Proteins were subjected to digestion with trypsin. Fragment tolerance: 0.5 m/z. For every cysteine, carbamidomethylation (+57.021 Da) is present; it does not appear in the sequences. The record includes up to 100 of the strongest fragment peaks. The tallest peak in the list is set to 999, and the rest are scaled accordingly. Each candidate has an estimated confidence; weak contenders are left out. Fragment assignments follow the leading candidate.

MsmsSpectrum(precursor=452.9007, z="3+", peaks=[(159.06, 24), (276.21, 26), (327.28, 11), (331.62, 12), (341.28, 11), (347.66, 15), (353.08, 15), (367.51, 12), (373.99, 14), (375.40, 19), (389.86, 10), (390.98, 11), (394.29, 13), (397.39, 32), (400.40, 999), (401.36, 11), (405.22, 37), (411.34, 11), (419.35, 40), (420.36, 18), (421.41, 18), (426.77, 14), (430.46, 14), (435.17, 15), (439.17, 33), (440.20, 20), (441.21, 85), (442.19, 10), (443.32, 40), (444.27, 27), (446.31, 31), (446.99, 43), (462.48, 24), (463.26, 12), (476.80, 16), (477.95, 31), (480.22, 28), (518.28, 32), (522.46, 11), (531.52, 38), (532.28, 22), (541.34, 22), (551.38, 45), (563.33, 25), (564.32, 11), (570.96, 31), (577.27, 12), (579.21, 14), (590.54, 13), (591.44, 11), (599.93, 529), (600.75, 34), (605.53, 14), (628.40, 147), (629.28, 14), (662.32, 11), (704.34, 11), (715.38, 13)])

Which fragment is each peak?
y2 276.21, y3 405.22, y4 518.28, y8²⁺ 477.95, y9²⁺ 551.38, y10²⁺ 599.93, y10³⁺ 400.40, y11²⁺ 628.40, b2 159.06, b10²⁺ 541.34

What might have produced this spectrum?
TGPFIHDAIETR
How sure: 99%
Competing matches: none in contention

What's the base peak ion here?
The peak at m/z 400.40 is assigned to y10³⁺, which represents the last 10 residues (PFIHDAIETR), charge 3+.